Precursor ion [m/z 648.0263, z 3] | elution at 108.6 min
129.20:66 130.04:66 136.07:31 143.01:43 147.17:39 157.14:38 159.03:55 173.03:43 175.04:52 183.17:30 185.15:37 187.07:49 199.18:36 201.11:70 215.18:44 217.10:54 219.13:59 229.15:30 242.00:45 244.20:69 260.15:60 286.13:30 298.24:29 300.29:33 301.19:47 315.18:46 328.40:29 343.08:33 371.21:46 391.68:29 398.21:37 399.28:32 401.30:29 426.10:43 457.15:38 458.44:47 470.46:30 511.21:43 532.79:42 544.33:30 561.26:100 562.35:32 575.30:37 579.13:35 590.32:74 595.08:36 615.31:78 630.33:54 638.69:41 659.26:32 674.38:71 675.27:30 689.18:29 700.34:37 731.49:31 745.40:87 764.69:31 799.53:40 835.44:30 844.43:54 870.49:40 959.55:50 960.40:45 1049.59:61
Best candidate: SGVATQAIAALDVALWDLK
P(correct): 0.99
Mods: none
Theoretical neutral mass: 1941.0571 Da
Explained intensity: 30%
Cleavages seen: 12 of 18
Protein match: Mandelate racemase/muconate lactonizing enzyme (MSMEG_0126, A0QNQ4)
Residues: 102-120
Observed mass: 1941.057 Da
Stretches of unproven order: S1-V3, T5-Q6, I8-A10, W16-D17
Peak labels:
ion	m/z
y1	147.17
immonium W	159.03
b3	244.20
y2	260.15
b4	315.18
b9-H2O++ or b9-NH3++	391.68
b6	544.33
y4	561.26
y4 iso1	562.35
b7	615.31
y5	674.38
y5 iso1	675.27
y6	745.40
y7	844.43
b10	870.49
y8	959.55

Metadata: Derived from Mycolicibacterium smegmatis. Enzyme used for proteolysis: trypsin. The instrument was Orbitrap Fusion. Fragment m/z values are accurate only to about 0.5.